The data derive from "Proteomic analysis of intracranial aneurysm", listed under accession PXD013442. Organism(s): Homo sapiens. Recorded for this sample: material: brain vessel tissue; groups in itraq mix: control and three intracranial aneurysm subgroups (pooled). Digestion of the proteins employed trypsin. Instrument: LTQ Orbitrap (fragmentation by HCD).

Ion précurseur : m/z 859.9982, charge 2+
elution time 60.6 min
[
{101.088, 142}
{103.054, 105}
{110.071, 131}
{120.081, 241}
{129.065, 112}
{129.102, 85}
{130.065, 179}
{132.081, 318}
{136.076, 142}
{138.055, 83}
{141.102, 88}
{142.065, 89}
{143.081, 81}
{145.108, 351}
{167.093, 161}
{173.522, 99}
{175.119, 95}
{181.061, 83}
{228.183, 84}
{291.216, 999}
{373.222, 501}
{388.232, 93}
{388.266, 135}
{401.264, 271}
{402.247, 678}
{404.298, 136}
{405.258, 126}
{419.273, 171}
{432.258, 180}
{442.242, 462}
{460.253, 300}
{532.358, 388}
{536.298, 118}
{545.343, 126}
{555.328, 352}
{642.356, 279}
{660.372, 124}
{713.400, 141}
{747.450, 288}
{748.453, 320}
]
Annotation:
291.216	y1+
402.247	y2-NH3+
373.222	b2+
442.242	b3-H2O+
532.358	y3+
555.328	b4-H2O+
145.108	tag ion
460.253	b3+
747.450	y5+
642.356	b5-H2O+
401.264	y2-H2O+
432.258	a3+
419.273	y2+
713.400	b6-H2O+
660.372	b5+
Shortlist: {"[iTRAQ4plex]-IDSLSAQLSQLQK[iTRAQ4plex]": 0.99}
Modified residues: an iTRAQ 4-plex tag on the N-terminus and an iTRAQ 4-plex tag on K13
Chemical formula: C69[13C]6H131N19[15N]2O24
Theoretical neutral mass: 1717.9818 Da
Bond coverage: 7 of 12
From protein: Prelamin-A/C (LMNA, P02545)
Location: 299-311
Precursor neutral mass: 1717.982 Da
Order not fixed by the main ion series: I1-D2, L4-S5, A6-L8, S9-Q10